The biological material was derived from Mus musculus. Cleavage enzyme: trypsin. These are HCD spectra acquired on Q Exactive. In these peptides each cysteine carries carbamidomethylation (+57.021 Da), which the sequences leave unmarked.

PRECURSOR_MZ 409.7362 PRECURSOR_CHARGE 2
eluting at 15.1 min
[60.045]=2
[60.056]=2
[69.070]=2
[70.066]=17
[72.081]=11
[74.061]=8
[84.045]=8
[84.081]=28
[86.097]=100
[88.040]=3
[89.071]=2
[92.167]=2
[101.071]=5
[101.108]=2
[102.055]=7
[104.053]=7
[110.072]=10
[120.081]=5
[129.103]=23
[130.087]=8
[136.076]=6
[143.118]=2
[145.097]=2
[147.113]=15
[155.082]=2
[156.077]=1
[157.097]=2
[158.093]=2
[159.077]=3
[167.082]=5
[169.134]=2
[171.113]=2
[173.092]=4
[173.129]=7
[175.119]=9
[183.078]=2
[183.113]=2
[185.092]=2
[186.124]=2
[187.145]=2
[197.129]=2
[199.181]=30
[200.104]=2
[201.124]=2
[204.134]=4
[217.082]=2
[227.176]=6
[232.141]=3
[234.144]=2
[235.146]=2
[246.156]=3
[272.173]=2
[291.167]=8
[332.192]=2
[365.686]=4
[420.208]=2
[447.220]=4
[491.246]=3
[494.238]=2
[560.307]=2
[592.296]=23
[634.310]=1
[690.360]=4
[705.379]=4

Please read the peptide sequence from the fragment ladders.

Precursor record: m/z 409.7362 | charge 2+ | neutral mass 817.458 Da.

y ladder, read from the C-terminal end, beginning with water plus a proton (19.018):
y1 147.113: +128.095 = K
y2 204.134: +57.021 = G
y3 291.167: +87.033 = S
y4 420.208: +129.041 = E
y5 491.246: +71.038 = A
y6 592.296: +101.050 = T
y7 705.379: +113.083 = L/I
Final y -> MH+: 113.09 = L/I

The peptide matched here is IITAESGK; its mass is calculated as 817.455 Da. Note that the steps do not separate L from I.

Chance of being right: 99%
Assigned peaks: 86.097 [imm. L/I], 199.181 [a2], 84.081 [imm. K-NH3], 592.296 [y6], 129.103 [y1-H2O], 147.113 [y1], 84.045 [imm. E-H2O], 291.167 [y3], 130.087 [y1-NH3], 74.061 [imm. T], 102.055 [imm. E], 227.176 [b2], 173.092 [internal-TA], 705.379 [y7], 204.134 [y2], 491.246 [y5], 420.208 [y4], 60.045 [imm. S], 145.097 [internal-TA-CO], 155.082 [internal-TA-H2O], 186.124 [y2-H2O], 217.082 [internal-ES], 101.108 [imm. K]